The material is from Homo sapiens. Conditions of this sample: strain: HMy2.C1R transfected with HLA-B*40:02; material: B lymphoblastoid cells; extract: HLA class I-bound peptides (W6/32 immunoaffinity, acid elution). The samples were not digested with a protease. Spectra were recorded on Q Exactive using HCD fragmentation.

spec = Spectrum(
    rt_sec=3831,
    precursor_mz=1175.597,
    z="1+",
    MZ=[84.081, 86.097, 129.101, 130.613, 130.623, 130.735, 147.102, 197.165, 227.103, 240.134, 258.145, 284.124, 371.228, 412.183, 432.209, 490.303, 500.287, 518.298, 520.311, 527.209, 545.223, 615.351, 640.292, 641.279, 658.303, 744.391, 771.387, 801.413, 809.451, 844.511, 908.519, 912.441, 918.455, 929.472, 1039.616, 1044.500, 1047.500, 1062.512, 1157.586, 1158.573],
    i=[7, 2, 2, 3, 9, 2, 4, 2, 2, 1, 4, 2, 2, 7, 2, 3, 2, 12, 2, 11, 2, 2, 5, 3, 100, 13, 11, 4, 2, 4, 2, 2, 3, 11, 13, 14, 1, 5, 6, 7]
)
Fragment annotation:
- imm K-17, 84.081
- imm L/I, 86.097
- int PE, 227.103
- b2, 258.145
- int PEG, 284.124
- int PEGQ, 412.183
- y4, 432.209
- a4, 490.303
- b4, 518.298
- int PEGQD, 527.209
- b5, 615.351
- y6-18, 640.292
- y6-17, 641.279
- y6, 658.303
- b6, 744.391
- y7, 771.387
- b7, 801.413
- b8-17, 912.441
- y8, 918.455
- b8, 929.472
- b9, 1044.500
- y9, 1047.500
- p-18, 1157.586
- p-17, 1158.573
Sequence: KEFLPEGQDI
How sure: near certain
Next best: none found
Modified residues: none
Theoretical neutral mass: 1174.5870 Da
Intensity explained: 80%
Cleavages seen: 9 of 9
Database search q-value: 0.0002
From protein: Eukaryotic translation initiation factor 4 gamma 1 (EIF4G1, Q04637)
Protein positions: 1404-1413
Taxon: Homo sapiens
Residues whose order the peaks leave open: none